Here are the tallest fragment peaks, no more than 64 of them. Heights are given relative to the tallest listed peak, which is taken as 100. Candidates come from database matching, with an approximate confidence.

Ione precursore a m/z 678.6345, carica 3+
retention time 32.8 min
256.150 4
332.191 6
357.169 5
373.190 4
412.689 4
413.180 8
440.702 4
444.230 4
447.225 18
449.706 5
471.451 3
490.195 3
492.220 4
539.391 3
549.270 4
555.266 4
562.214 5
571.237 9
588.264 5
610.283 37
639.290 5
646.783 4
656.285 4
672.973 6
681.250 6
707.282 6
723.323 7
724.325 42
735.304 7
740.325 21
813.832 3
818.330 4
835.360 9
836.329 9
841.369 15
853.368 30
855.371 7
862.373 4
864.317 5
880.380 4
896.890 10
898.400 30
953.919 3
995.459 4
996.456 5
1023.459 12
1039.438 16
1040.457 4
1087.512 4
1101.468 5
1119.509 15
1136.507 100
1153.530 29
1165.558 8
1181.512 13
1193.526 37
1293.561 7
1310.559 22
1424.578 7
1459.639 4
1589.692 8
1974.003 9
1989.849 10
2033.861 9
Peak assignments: {"332.191": "y3", "373.190": "b3-H2O", "413.180": "internal PWE", "440.702": "b8-H2O++", "447.225": "y4", "449.706": "b8++", "588.264": "y10-H2O++", "610.283": "y5", "646.783": "b11-H2O++", "724.325": "y6", "740.325": "b6", "813.832": "y14-NH3++", "835.360": "y7-H2O", "836.329": "y7-NH3", "841.369": "b7", "853.368": "y7", "880.380": "b8-H2O", "898.400": "b8", "995.459": "b9", "1039.438": "y8", "1136.507": "y9", "1153.530": "a10", "1181.512": "b10", "1193.526": "y10", "1293.561": "b11-NH3", "1310.559": "b11"}
Best candidate: DKFGYETGPWENYDANK
Chance of being right: 99%
Theoretical neutral mass: 2032.8803 Da
Matched intensity: 68%
Bonds covered: 9 of 16
Protein match: TonB-dependent transporter Oar-like beta-barrel domain-containing protein (Fjoh_3841, A5FD66)
Residues: 340-356
Species: Flavobacterium johnsoniae
Observed mass: 2032.882 Da

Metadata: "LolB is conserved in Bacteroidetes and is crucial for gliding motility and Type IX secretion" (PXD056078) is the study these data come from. The sample was obtained from Flavobacterium johnsoniae. Outer membrane fractions of Flavobacterium johnsoniae wild type and lolA1 or lolB1 deletion strains grown in rich CYE medium were compared by label-free proteomics. The aim was to see which outer membrane proteins and lipoproteins, especially gliding and Type IX secretion components, depend on LolA1 and LolB1. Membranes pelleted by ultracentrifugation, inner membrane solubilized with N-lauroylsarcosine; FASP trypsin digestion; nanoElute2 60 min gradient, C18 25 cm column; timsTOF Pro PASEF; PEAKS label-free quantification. Protein digestion was performed with trypsin. Which instrument? timsTOF Pro.